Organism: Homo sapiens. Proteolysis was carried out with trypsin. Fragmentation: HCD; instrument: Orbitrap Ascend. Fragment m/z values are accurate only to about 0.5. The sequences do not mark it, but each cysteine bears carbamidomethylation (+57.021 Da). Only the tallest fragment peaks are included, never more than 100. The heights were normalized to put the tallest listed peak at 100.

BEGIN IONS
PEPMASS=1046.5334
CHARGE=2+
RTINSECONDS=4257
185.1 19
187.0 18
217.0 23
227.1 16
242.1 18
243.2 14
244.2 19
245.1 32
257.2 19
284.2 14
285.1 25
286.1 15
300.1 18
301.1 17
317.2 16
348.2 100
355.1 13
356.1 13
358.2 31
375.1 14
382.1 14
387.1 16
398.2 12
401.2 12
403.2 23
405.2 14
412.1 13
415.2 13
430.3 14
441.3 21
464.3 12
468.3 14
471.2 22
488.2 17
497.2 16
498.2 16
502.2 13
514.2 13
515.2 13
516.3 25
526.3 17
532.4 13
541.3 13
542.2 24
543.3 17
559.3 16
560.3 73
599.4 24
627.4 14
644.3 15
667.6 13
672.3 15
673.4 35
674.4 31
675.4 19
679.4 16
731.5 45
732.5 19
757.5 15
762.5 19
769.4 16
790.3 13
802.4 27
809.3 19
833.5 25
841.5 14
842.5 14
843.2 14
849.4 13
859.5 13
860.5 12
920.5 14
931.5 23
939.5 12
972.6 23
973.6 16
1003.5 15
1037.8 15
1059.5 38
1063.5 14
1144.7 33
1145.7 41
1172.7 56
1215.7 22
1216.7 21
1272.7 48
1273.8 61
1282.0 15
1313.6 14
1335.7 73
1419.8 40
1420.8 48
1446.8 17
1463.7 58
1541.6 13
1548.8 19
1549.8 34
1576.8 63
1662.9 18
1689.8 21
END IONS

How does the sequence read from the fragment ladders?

The precursor sits at m/z 1046.5334 with charge 2+, so the neutral mass is 2091.052 Da.

We read the y series from the C-terminus, starting from water plus a proton (19.018):
y? 185.1: +166.1 = a gap, not read here
y? 348.2: +163.1 = Y
y? 560.3: +212.1 = maybe D + P, or L/I + V; order not shown
y? 673.4: +113.1 = L/I
y? 802.4: +129.0 = E
y? 931.5: +129.1 = E
y? 1059.5: +128.0 = K/Q
y? 1172.7: +113.2 = L/I
y? 1335.7: +163.0 = Y
y? 1463.7: +128.0 = K/Q
y? 1576.8: +113.1 = L/I
y? 1689.8: +113.0 = L/I
From the end of the y ladder to the whole peptide (MH+): 402.3 = a gap, not read here

b ladder, starting at 1.007 for a proton, read from the N-terminus:
b? 403.2: +402.2 = a gap, not read here
b? 516.3: +113.1 = L/I
b? 757.5: +241.2 = maybe K/Q + L/I; order not shown
b? 920.5: +163.0 = Y
b? 1419.8: +499.3 = a gap, not read here

What the steps support is [gap 402.2]LL(K/Q)YL(K/Q)EEL[gap 212.1]Y[gap 166.1]; they leave the rest open. Each L may be isoleucine.

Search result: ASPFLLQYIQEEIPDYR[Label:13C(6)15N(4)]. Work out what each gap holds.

402.2 = ASPF (calculated 402.190)
212.1 = PD (calculated 212.080)
166.1 = R[Label:13C(6)15N(4)] (calculated 166.109)
Peptide mass: 2091.055 Da (calculated).

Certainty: secure, 99%
Fragment matches: 348.2: y2, 560.3: y4, 1335.7: y10, 1576.8: y12, 1463.7: y11, 1172.7: y9, 1272.7: b11-H2O, 1419.8: b12, 1059.5: y8, 673.4: y5, 802.4: y6, 516.3: b5, 403.2: b4, 931.5: y7, 1689.8: y13, 185.1: y1, 1037.8: parent-H2O++, 757.5: b7, 920.5: b8